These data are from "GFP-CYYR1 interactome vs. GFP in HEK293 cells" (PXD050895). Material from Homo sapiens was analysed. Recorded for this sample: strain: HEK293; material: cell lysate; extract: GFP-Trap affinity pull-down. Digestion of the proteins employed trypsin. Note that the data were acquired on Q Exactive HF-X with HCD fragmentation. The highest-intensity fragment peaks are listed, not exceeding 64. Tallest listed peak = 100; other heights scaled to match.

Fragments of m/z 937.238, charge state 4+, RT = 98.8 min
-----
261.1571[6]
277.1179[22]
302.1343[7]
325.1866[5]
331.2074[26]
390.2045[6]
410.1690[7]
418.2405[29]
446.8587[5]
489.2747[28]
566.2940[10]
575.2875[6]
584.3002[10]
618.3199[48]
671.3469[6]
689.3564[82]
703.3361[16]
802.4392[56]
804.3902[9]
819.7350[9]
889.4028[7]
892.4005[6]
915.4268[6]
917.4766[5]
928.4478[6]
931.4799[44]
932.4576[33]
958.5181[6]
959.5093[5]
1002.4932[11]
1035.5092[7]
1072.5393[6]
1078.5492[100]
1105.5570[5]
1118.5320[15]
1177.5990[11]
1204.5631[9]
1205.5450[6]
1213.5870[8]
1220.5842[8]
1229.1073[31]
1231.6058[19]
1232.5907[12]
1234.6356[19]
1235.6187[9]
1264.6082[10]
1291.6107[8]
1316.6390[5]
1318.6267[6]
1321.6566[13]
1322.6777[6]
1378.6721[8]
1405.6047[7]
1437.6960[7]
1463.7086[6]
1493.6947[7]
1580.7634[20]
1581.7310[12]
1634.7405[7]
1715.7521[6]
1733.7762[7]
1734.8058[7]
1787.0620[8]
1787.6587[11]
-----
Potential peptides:
1. TAELSPFIVFIAPTDQGTQTEALQQLQKDSEAIR [60%]
2. another sequence or form [40%]
Neutral mass: 3744.923 Da
What each peak is:
1072.5393  y19++
1229.1073  y22++
819.7350  y22+++
1264.6082  y23++
302.1343  b3
958.5181  b9
1220.5842  y22-NH3++
Probable co-eluting peptide: SAAPGSLGYQWLSDGSGVFEIAEASGVR/3 at m/z 937.79, with y3 331.2074, y4 418.2405, y5 489.2747, b7 584.3002, y6 618.3199, y7 689.3564, y8 802.4392, y9 931.4799, y10 1078.5492, b12 1231.6058, y12 1234.6356, b13 1318.6267, y13 1321.6566, b17 1634.7405